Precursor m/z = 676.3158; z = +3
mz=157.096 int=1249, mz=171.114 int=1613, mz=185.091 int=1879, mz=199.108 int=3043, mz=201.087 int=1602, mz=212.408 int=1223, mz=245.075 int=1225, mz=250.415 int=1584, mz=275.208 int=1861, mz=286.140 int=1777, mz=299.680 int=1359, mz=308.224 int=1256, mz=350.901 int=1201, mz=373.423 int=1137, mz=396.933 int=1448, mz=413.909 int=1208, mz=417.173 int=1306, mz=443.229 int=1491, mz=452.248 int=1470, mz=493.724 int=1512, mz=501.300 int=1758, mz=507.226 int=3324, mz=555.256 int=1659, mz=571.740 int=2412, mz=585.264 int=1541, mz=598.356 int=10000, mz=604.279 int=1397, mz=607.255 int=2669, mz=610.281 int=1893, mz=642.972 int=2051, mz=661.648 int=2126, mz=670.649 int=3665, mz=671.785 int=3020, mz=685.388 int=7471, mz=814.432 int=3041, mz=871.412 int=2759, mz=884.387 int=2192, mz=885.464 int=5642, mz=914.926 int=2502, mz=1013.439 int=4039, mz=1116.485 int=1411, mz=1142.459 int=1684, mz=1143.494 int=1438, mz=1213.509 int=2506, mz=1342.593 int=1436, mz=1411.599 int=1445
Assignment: TPSPKEEDEEAESPPEKK, very strong, 99%
Modified residues: none
Formula: C85H135N21O36
Precursor mass error: -6.1 ppm
Bond coverage: 10 of 17
Ion assignments: {"275.21": "y2 +KK", "501.30": "y4 +PE", "598.36": "y5 +P", "299.68": "y5++", "685.39": "y6 +S", "814.43": "y7 +E", "885.46": "y8 +A", "443.23": "y8++", "871.41": "y15++", "914.93": "y16++ +S", "199.11": "b2 +TP", "286.14": "b3 +S", "884.39": "b8", "1013.44": "b9 +E", "507.23": "b9++", "571.74": "b10++ +E", "1213.51": "b11 +A", "607.26": "b11++", "671.79": "b12++ +E", "1411.60": "b13-H2O", "171.11": "a2", "670.65": "precursor-NH3+++", "157.10": "internal-PS-CO", "185.09": "internal-PS", "201.09": "internal-EA", "245.08": "internal-ED", "452.25": "internal-PPEK"}

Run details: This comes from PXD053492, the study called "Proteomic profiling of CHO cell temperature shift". Taxonomy: Cricetulus griseus. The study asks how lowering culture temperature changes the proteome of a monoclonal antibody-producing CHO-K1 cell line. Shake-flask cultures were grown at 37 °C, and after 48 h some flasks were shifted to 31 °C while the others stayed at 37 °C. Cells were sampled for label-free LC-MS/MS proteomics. Cells were lysed in RIPA buffer with sonication, then digested with trypsin by semi-automated SP3. Peptides were separated by nano C18 reversed-phase LC with a 150 min gradient and analysed by Orbitrap DDA (top 20 HCD) in positive mode. Sample conditions: strain: CHO-K1 (monoclonal antibody producing); material: cells; medium: SFM-II; treatment: temperature shift to 31 °C. Protease used: trypsin. Spectra were recorded on Orbitrap Eclipse using HCD fragmentation.